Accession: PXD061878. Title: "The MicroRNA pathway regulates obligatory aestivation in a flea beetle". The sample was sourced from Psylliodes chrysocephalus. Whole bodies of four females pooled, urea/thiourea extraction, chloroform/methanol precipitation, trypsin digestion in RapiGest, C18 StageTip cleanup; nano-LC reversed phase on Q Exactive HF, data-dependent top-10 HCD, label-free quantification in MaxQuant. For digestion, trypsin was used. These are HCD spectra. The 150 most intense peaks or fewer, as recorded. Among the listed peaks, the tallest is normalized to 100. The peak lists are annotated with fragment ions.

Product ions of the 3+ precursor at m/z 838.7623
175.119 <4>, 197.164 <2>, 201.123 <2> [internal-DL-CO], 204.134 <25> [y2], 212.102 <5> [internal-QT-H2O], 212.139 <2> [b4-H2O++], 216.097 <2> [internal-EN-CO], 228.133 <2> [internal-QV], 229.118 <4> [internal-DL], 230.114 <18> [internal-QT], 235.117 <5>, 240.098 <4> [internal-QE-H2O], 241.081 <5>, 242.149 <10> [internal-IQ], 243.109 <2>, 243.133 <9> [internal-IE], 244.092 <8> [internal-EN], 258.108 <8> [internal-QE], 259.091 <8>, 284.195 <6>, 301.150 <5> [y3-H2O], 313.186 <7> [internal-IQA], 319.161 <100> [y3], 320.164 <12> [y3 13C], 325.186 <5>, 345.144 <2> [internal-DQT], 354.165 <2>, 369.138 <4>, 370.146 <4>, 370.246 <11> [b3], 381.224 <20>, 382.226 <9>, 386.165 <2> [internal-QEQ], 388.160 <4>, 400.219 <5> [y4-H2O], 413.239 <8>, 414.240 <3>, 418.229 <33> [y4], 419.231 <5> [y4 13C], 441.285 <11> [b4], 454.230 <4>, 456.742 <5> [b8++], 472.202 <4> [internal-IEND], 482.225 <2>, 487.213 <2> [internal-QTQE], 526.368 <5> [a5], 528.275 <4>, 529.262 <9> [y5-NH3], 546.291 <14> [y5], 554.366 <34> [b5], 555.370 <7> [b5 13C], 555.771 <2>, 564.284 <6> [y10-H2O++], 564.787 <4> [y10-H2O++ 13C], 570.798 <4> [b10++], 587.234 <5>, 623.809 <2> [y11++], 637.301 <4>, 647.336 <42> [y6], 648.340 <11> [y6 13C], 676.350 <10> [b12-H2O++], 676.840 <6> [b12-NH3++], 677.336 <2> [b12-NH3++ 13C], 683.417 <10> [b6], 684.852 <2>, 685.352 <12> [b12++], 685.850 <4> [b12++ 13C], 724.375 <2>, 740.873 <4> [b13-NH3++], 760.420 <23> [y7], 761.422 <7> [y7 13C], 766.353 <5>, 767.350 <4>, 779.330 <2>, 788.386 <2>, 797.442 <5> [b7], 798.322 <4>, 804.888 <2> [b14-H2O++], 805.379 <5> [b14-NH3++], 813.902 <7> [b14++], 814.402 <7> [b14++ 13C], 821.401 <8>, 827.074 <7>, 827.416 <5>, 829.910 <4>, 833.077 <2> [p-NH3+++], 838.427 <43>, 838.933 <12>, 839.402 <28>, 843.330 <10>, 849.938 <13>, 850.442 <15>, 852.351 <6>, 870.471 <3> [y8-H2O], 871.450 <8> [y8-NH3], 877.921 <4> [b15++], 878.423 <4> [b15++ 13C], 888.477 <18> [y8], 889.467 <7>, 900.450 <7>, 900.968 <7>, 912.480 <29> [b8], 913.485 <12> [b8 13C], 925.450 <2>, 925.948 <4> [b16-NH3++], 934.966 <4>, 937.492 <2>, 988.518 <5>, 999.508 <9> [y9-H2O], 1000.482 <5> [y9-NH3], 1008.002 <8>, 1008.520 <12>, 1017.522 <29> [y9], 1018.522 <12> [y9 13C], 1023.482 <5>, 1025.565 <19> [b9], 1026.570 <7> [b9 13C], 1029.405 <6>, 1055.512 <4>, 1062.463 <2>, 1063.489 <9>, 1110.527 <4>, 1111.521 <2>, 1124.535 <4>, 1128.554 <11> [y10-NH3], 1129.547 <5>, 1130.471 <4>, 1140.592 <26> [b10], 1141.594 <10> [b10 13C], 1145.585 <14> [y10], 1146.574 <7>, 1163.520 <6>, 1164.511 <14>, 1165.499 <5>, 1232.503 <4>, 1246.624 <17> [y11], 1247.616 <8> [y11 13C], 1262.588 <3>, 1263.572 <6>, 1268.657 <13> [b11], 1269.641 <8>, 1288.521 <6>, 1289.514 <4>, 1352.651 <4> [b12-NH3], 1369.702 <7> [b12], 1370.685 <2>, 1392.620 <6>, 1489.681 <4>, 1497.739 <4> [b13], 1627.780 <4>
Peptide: KIQAIENDLDQTQEQLTQVN(+0.98)GK
Probability correct: 0.99
PTMs: deamidation on N20 | Calculated mass: 2513.2609 Da | Intensity explained: 64% | Bond coverage: 18 of 21 | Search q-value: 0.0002 | Source protein: Tropomyosin (PSYICH_LOCUS13789, A0A9P0GLQ4) | Position in protein: 49-70 | Taxon: Psylliodes chrysocephalus | Neutral mass: 2513.265 Da | Order not shown by the fragments: K1-Q3, G21-K22